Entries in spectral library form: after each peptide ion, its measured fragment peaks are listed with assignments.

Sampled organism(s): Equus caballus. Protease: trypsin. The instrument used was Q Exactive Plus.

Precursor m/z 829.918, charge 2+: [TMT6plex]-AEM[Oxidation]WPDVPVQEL
328.150   100
230.170   63 <intact tag>
241.117   58
975.441   54 <b6>
310.139   53
395.227   46
581.292   46
169.133   45
197.128   39
911.444   37 <b6-CH4SO>
136.075   36
325.186   34
423.222   33
524.271   32
1074.511   29 <b7>
763.360   28 <b4>
120.081   26
132.102   26 <y1>
371.191   22 <y3-H2O>
101.071   21 <imm. Q>
213.124   21
213.087   19
599.302   19
413.241   18
243.134   18 <y2-H2O>
577.283   17 <b3>
258.107   17
441.237   16
699.357   16
542.280   16
241.081   14
110.071   14
284.159   14
230.113   14
585.322   13 <y5>
513.285   13 <b3-CH4SO>
506.259   13
1075.495   13
454.226   12
159.091   12 <imm. W>
167.081   12
138.055   12
430.250   11 <b2>
258.143   11
1010.502   11
248.179   11
912.435   11
671.370   10
185.091   10
735.366   10 <a4>
133.086   10
159.076   9
1031.519   9
240.098   9
212.103   8
473.327   8
376.274   8
175.119   8
102.055   8 <imm. E>
982.507   8
229.153   8
228.134   7
176.159   7
266.148   7
Probability correct: 99%

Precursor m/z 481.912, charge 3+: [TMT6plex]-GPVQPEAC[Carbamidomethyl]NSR
230.170   100 <intact tag>
110.072   42
248.180   35
175.119   31 <y1>
287.191   29 <b1>
376.275   27
807.489   22
101.071   20 <imm. Q>
804.483   19
833.357   19 <y7>
455.319   14 <a3>
607.260   13 <y5>
102.055   13 <imm. E>
212.629   13
644.371   11
138.055   10
450.780   10
173.150   10
473.333   10
178.628   10
631.381   9
611.371   9 <b4>
188.159   9
329.237   8
487.306   8
505.321   8
175.156   8
633.376   8
158.092   8 <y1-NH3>
112.087   7 <imm. R-NH3>
643.885   7
199.108   7
803.489   7
133.043   6 <imm. C(cam)>
116.071   6
256.145   6
511.286   6
156.077   5
115.087   5
301.207   5
273.212   5
424.254   5
198.631   5
344.213   5
642.865   5
227.102   5
500.340   5
136.076   5
643.374   5
228.163   5
301.245   4
406.193   4
384.247   4 <b2>
433.298   4
358.230   4
736.303   4 <y6>
262.151   4 <y2>
457.296   4
186.153   4
422.785   4
583.371   4
116.017   4
732.436   4
624.364   4
Probability correct: 99%

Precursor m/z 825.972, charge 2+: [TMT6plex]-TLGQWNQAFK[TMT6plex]
230.170   100 <intact tag>
327.166   31
376.275   23 <y1>
230.114   22
331.217   21 <b1>
1493.809   18
629.383   15 <b4>
776.394   14
110.071   14
176.160   13
1494.793   12
136.076   12
501.321   12 <b3>
817.458   11 <precursor-NH3++>
248.180   11
594.380   10 <y3>
523.340   10 <y2>
444.301   10 <b2>
343.254   10
120.081   10 <imm. F>
138.055   8
188.160   7
722.441   7 <y4>
303.223   7 <a1>
315.260   7
787.467   6 <a5>
930.487   6
694.356   6
133.043   6
329.239   6
1022.562   6 <y6>
345.197   6
836.485   6 <y5>
854.396   6
173.149   5
1476.772   5
287.191   5
547.295   5
815.459   5 <b5>
1495.771   5
1058.553   5
159.092   4 <imm. W>
1128.598   4 <b8>
929.494   4 <b6>
1207.631   4 <y8>
226.119   4
812.435   4
175.119   4
460.260   4
601.388   4 <a4>
1065.518   4
1492.789   4
310.141   4
358.229   4
1275.654   4 <b9>
213.088   4
1422.784   4
168.065   4
183.149   4
101.071   4 <imm. Q>
416.310   4 <a2>
179.049   4
115.087   4
811.935   4
Probability correct: 99%